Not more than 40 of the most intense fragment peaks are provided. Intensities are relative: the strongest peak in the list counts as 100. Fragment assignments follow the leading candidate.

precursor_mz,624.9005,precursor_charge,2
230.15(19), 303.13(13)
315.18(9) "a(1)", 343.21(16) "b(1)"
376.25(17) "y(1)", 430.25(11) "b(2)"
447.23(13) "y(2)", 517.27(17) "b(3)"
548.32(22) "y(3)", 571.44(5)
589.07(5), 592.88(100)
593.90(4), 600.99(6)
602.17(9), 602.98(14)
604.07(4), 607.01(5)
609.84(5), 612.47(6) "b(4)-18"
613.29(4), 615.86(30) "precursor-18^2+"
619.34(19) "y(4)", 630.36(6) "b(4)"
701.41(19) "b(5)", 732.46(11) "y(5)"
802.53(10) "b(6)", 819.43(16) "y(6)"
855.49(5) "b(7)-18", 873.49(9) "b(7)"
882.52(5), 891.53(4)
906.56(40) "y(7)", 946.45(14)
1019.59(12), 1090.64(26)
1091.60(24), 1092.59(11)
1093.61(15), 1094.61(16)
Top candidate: (+229.16)-LSSLATAK(+229.16) (near certain)
Mods: a TMT 6/10/11-plex tag on the N-terminus and a TMT 6/10/11-plex tag on K8
Precursor mass error: +0.8 ppm
Share of listed intensity explained: 46%
Bonds covered: 7 of 7
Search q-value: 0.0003
Observed mass: 1247.786 Da
Residues whose order the peaks leave open: none

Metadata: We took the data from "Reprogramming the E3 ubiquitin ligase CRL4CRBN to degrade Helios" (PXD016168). Sample organism: Homo sapiens. The sample: run type: fraction series; strain: Jurkat; material: cells; health: T-cell acute lymphoblastic leukemia cell line; time: 4 hours; tmt channels: vehicle (DMSO) x3, ALV1 1 µM, ALV2 1 µM; fraction: 5. The digestion used trypsin. Acquired on Orbitrap Fusion Lumos with CID. Fragment masses are of low resolution, good to about 0.5 m/z.